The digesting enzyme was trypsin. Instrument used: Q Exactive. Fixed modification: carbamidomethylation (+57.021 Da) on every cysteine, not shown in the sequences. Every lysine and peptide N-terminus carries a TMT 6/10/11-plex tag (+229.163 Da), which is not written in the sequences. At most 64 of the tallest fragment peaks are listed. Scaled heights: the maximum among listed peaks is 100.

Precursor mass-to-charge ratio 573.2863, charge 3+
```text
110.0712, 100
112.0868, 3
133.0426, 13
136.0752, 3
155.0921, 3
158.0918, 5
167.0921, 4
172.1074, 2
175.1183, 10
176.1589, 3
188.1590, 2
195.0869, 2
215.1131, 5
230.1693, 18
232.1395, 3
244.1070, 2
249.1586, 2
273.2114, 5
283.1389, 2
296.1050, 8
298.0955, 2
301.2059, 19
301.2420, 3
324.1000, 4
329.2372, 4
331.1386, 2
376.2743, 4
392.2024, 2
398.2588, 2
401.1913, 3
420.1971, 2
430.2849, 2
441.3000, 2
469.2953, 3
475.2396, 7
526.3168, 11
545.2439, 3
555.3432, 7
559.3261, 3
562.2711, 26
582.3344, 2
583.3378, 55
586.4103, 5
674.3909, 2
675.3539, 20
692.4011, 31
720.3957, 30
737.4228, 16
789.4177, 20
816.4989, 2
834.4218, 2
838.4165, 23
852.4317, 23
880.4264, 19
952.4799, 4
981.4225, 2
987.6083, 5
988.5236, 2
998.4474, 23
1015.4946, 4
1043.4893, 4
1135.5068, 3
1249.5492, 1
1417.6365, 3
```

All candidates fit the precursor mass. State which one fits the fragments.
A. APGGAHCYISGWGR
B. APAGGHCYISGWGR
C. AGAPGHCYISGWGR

B, APAGGHCYISGWGR. b and y ions matched to peaks: 15 for A, 18 for B and 15 for C.

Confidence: almost certain, 99%
Labelled peaks:
y1 175.1183
y2 232.1395
y4 475.2396
y5 562.2711
y6 675.3539
y7 838.4165
y8 998.4474
y9 1135.5068
y11 1249.5492
y13 1417.6365
b1 301.2059
b2 398.2588
b3 469.2953
b4 526.3168
b5 583.3378
b6 720.3957
b7 880.4264
b8 1043.4893
y1-NH3 158.0918
y2-NH3 215.1131
y3-NH3 401.1913
y5-NH3 545.2439
y8-NH3 981.4225
a1 273.2114
a3 441.3000
a5 555.3432
a6 692.4011
a7 852.4317
a8 1015.4946
GH-CO internal 167.0921
GH internal 195.0869
GW internal 244.1070
PAGG internal 283.1389
CY-CO internal 296.1050
HC internal 298.0955
CY internal 324.1000
SGW internal 331.1386
PAGGH internal 420.1971
Imm-H 110.0712
Imm-R-NH3 112.0868
Imm-C(cam) 133.0426
Imm-Y 136.0752
cleaved tag 230.1693